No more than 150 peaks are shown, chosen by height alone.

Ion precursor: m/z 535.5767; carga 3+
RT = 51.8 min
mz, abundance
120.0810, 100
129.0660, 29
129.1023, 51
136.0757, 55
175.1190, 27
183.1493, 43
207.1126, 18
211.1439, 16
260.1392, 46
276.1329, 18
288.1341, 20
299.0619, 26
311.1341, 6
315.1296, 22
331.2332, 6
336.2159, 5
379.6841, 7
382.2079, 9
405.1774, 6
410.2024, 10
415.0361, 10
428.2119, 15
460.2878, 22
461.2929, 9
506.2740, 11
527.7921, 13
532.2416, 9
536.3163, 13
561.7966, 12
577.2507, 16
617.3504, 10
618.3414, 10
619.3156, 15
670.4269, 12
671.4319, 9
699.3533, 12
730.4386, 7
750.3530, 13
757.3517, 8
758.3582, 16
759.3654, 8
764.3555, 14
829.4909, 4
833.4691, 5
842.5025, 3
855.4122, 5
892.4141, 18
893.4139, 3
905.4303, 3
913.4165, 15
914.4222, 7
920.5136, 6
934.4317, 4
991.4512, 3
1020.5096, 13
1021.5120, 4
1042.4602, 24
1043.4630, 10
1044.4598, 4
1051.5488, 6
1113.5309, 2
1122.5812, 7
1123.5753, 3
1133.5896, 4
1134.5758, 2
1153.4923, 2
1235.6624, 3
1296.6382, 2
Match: TWFQEYMNSKDR - 99%
Monoisotopic mass: 1603.7089 Da
Mass error: -0.4 ppm
Intensity explained: 38%
Bond coverage: 6 of 11
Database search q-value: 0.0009
Protein: Nuclear pore complex protein Nup93 (Nup93, Q8BJ71)
Location: 350-361
Species: Mus musculus
Measured neutral mass: 1603.708 Da
Order not fixed by the main ion series: T1-W2, F3-Q4, N8-D11
Peak annotations: 120.0810 is immonium F, 136.0757 is immonium Y, 175.1190 is y1, 260.1392 is a2, 288.1341 is b2, 405.1774 is FQE internal, 577.2507 is y9-NH3²⁺, 619.3156 is y5, 750.3530 is y6, 913.4165 is y7, 914.4222 is y7 isotope, 1042.4602 is y8, 1043.4630 is y8 isotope, 1044.4598 is y8 2nd isotope, 1153.4923 is y9-NH3

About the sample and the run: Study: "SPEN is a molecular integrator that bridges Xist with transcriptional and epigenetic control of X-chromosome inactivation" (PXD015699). The sample was obtained from Mus musculus. The study asks how the Xist-binding protein SPEN mediates gene silencing during X-chromosome loss of activity in mouse embryos and embryonic stem cells. Proteomics after GFP-trap pull-down from nuclear extracts was used to identify protein partners of SPEN's SPOC domain. Nuclear extracts from 50 million cells, sonication and Benzonase digestion, overnight GFP-trap magnetic agarose immunoprecipitation, five washes. The sample: material: nuclear extract; extract: GFP-trap immunoprecipitate. Digestion protease: trypsin. Recorded with HCD fragmentation (instrument: Q Exactive HF-X).